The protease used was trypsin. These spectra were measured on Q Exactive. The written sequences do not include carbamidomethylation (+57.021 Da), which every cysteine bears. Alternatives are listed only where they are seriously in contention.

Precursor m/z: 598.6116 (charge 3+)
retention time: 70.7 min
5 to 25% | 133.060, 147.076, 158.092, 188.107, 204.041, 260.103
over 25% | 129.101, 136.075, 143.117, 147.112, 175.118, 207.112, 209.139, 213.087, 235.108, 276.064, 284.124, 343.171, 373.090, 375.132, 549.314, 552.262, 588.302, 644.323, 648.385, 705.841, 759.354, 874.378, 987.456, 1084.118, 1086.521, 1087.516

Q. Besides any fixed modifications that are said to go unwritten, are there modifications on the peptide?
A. No, none.

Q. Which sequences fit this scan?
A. FSVDCVVLDDGFQHR
Posterior probability: 0.99

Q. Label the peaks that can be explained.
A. y1-NH3 (158.092) | y1 (175.118) | a2 (207.112) | b2 (235.108) | VDC internal (375.132) | y5 (644.323) | y6 (759.354) | y7 (874.378) | y8 (987.456) | y9 (1086.521) | y9+i (1087.516)